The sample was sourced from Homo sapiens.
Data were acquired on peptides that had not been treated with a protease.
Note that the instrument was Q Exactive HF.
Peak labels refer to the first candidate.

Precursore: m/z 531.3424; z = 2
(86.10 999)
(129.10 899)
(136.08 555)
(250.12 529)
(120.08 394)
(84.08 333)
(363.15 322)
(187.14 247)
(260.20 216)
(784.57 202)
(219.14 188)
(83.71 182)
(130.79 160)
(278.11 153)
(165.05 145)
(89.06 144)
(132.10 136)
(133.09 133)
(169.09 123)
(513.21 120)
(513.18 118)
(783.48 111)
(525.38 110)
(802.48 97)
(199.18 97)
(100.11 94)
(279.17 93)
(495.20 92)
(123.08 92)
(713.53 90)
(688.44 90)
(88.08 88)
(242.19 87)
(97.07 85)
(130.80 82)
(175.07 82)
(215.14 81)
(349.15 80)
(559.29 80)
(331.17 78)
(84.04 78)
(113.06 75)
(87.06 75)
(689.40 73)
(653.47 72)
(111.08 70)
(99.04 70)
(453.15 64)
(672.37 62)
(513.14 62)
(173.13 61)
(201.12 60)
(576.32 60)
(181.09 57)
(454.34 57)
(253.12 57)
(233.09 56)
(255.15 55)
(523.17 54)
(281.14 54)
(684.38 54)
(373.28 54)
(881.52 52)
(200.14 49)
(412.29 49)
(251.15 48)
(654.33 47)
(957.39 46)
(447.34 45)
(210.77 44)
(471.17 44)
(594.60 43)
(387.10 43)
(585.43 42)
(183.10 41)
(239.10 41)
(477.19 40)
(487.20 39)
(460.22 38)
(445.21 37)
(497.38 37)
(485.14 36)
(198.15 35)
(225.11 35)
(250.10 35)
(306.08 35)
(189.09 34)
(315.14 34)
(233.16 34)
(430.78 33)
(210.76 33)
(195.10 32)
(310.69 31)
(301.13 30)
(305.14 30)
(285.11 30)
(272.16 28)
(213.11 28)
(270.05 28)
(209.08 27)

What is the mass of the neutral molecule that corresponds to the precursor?
The expression (m/z − 1.00728) × 2 evaluates to 1060.670 Da.

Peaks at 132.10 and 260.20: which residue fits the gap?
With a residue mass of 128.09, lysine (K) matches the gap of 128.10.

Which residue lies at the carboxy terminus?
Leucine or isoleucine, symbol L/I.

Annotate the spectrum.
- 132.10: y1 +L
- 260.20: y2 +K
- 373.28: y3 +L
- 585.43: y5 +VL
- 713.53: y6 +K
- 784.57: y7 +A
- 278.11: b2 +NY
- 349.15: b3 +A
- 576.32: b5 +KV
- 689.40: b6 +L
- 802.48: b7 +L
- 242.19: y2-H2O
- 460.22: b4-NH3
- 559.29: b5-NH3
- 672.37: b6-NH3
- 87.06: a1
- 250.12: a2
- 412.29: int(AKVL)
- 454.34: int(KVLL)
- 84.08: imm(K-NH3)
- 86.10: imm(L/I)
- 136.08: imm(Y)

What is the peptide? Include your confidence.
{"NYAKVLLKL": "90%"}